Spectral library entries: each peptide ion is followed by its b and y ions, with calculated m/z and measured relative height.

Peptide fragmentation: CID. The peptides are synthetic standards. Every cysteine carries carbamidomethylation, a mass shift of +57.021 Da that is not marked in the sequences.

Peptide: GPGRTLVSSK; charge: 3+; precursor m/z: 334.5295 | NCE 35
155.081:50 b2
210.626:50 y4^2
234.145:20 y2
235.130:20 b5^2
267.168:20 y5^2
291.672:320 b6^2
321.177:280 y3
368.204:90 b4
395.743:10 y7^2
420.245:360 y4
424.253:999 y8^2
469.252:30 b5
472.780:50 y9^2
533.329:10 y5
582.336:40 b6

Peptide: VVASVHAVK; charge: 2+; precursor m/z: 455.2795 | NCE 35
147.113:30 y1
199.144:250 b2
227.642:10 y4^2
246.181:30 y2
270.181:40 b3
317.218:50 y3
356.211:330 y7^2
357.213:20 b4
382.227:40 b8^2
405.745:100 y8^2
553.346:70 y5
593.341:80 b6
640.378:140 y6
664.378:120 b7
711.415:999 y7
763.446:80 b8
810.483:30 y8

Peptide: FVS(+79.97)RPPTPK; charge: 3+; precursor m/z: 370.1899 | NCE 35
147.113:80 y1
173.110:10 y3^2
221.637:10 y4^2
244.166:70 y2
247.144:140 b2
270.163:60 y5^2
285.625:80 b4^2
334.152:30 b5^2
345.213:40 y3
348.214:270 y6^2
382.678:599 b6^2
414.142:20 b3
431.713:999 y7^2
433.202:270 b7^2
442.266:50 y4
481.728:80 b8^2
539.319:60 y5
570.244:20 b4